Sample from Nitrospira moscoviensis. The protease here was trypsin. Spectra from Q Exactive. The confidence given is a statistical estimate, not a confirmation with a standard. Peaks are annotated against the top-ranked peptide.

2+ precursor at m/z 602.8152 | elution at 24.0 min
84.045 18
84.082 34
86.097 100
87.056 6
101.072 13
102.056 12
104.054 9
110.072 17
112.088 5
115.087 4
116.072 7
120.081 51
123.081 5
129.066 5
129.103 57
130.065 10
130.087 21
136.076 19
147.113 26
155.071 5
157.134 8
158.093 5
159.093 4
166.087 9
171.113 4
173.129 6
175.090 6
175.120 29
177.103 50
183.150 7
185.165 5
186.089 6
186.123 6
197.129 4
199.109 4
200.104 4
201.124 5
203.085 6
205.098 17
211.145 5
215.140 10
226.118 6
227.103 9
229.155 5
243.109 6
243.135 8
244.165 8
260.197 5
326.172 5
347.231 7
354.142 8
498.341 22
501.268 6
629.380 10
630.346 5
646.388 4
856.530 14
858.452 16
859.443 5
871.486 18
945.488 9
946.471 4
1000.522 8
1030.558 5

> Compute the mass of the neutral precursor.
Taking the proton mass 1.00728 off the m/z and then multiplying by 2 gives 1203.616 Da.

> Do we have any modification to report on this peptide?
No, nothing to report.

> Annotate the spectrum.
immonium E-H2O = 84.05, immonium L/I = 86.10, immonium Q = 101.07, immonium E = 102.06, immonium M = 104.05, immonium R-NH3 = 112.09, immonium F = 120.08, y1-NH3 = 158.09, y1 = 175.12, a2 = 177.10, b2 = 205.10, internal GGQ = 243.11, y4 = 498.34, y5 = 629.38, y8 = 871.49, y9 = 1000.52

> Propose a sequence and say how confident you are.
GFEGGQMPLIR, probability 99%